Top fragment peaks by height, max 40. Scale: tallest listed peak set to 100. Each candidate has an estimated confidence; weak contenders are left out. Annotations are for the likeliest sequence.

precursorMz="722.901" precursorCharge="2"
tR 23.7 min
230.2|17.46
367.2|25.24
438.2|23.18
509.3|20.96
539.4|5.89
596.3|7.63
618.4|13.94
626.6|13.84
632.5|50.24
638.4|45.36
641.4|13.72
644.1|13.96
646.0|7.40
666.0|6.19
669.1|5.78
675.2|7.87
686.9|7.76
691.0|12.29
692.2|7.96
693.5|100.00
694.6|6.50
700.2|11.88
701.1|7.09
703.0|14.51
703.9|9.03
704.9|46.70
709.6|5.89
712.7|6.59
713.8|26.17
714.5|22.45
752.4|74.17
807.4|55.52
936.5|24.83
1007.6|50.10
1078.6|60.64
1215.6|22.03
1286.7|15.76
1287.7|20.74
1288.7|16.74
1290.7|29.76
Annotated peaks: 693.5 -> y4; 752.4 -> b5; 1078.6 -> y8; 807.4 -> y5; 632.5 -> b8^2+; 1007.6 -> y7; 638.4 -> b4; 713.8 -> precursor-H2O^2+; 367.2 -> b1; 936.5 -> y6; 438.2 -> b2; 509.3 -> b3; 596.3 -> y3; 694.6 -> y4 iso1; 539.4 -> y2
Best match: [+229.1629]-HAAENPGK[+229.1629]Y
Conf.: 99%
Other candidates: n/a
Modifications: a TMT 6/10/11-plex tag on the N-terminus and a TMT 6/10/11-plex tag on K8; Elemental formula: C59[13C]8H103N15[15N]2O18; Calculated mass: 1443.7876 Da; Explained intensity: 62%; Bond coverage: 8 of 8; Cleavage: one end was not made by the enzyme; Order not shown by the fragments: none

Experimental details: The sample was taken from Homo sapiens. Recorded for this sample: fraction: 17. The digest was prepared with trypsin. Setup: Orbitrap Fusion Lumos, CID. The fragment scans are low resolution (about ±0.5 m/z).